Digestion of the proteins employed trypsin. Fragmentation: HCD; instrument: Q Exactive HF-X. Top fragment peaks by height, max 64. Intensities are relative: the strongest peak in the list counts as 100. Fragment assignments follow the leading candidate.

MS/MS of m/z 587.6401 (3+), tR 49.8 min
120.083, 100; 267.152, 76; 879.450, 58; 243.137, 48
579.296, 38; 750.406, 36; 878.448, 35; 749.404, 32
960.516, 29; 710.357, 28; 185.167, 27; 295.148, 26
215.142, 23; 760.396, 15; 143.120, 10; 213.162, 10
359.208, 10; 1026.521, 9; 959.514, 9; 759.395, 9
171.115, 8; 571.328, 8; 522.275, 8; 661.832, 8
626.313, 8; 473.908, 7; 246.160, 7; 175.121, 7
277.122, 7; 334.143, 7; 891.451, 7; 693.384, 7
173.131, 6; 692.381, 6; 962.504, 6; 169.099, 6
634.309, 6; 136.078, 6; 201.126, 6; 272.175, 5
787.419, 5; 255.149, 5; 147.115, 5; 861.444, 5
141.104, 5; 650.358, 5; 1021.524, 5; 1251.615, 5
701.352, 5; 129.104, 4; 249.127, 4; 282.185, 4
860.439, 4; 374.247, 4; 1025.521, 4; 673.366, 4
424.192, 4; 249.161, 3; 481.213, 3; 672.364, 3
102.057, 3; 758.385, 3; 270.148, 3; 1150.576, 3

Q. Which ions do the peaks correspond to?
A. y1+ +K at 147.115; y4+ +GGI at 374.247; y6+ +FE at 650.358; y7+ +H at 787.419; y9+ +SF at 1021.524; y10+ +E at 1150.576; y11+ +T at 1251.615; y11++ at 626.313; y12++ +A at 661.832; y13++ +P at 710.357; y13+++ at 473.908; b2+ +LE at 243.137; y1-H2O+ at 129.104; y13-H2O++ at 701.352; a2+ at 215.142; int(PAT) at 270.148; int(FEG) at 334.143; imm E at 102.057; imm F at 120.083

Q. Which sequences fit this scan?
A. LEVPATESFHFEGGIK - firm
Likely interfering peptide: FFEGLGYSPR (2+, m/z 586.80): y1+ at 175.121; y2+ at 272.175; b2+ at 295.148; y3+ at 359.208; b3+ at 424.192; b4+ at 481.213; y4+ at 522.275; y5+ at 579.296; y6+ at 692.381; y7+ at 749.404; y8+ at 878.448; y9+ at 1025.521